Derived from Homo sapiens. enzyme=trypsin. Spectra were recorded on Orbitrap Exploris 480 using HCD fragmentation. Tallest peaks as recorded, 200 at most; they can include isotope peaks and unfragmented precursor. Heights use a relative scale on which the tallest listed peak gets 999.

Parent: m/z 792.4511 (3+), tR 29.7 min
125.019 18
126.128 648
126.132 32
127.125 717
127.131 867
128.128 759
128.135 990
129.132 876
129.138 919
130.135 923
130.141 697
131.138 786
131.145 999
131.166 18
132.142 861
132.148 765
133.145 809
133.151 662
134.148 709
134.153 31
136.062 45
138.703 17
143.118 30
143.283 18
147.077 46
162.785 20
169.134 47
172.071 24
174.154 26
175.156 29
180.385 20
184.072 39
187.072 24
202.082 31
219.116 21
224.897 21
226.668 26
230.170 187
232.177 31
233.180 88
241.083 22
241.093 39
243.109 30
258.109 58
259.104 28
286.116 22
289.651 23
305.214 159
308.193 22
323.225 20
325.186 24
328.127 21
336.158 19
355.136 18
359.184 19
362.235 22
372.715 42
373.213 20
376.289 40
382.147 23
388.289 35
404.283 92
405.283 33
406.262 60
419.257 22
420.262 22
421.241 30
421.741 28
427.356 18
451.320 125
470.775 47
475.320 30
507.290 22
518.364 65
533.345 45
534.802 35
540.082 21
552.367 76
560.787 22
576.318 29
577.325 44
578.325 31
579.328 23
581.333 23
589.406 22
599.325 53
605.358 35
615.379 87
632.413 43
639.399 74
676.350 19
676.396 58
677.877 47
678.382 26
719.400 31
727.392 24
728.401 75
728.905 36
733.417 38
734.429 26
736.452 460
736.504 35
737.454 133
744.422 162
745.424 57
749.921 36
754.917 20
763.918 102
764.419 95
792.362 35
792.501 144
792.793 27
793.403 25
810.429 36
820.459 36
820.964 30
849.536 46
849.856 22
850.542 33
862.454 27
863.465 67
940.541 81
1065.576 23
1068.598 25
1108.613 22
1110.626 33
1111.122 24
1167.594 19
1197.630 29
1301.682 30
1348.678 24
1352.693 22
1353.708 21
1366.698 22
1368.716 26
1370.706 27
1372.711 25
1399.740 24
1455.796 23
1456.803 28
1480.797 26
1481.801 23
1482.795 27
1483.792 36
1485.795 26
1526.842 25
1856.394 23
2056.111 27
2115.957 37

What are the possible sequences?
[+304.2071]-TGNSEK[+304.2071]ETALPSTK[+304.2071]
Confidence: 0.99

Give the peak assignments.
131.145 reporter ion, 128.135 reporter ion, 130.135 reporter ion, 129.138 reporter ion, 129.132 reporter ion, 127.131 reporter ion, 132.142 reporter ion, 133.145 reporter ion, 131.138 reporter ion, 132.148 reporter ion, 128.128 reporter ion, 127.125 reporter ion, 134.148 reporter ion, 130.141 reporter ion, 133.151 reporter ion, 126.128 reporter ion, 736.452 y(4), 305.214 cleaved tag, 737.454 y(4) 13C, 451.320 y(1), 763.918 b(9)^2+, 764.419 b(9)^2+ 13C, 552.367 y(2), 728.401 b(8)^2+, 639.399 y(3), 406.262 b(1), 677.877 b(7)^2+, 849.536 y(5), 577.325 b(3), 241.093 int. GNS-H2O, 728.905 b(8)^2+ 13C, 820.459 b(10)^2+, 850.542 y(5) 13C, 126.132 reporter ion, 719.400 b(8)-H2O^2+, 134.153 reporter ion, 578.325 b(3) 13C, 820.964 b(10)^2+ 13C, 259.104 int. GNS, 1456.803 b(8) 13C, 678.382 b(7)^2+ 13C, 1526.842 b(9), 1455.796 b(8), 579.328 b(3) 13C2, 754.917 b(9)-H2O^2+

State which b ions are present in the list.
b1, b3, b7, b8, b9 and b10.

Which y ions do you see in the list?
y1, y2, y3, y4 and y5.

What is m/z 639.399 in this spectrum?
m/z 639.399 is identified as y(3), representing the last 3 residues (STK), charge 1+.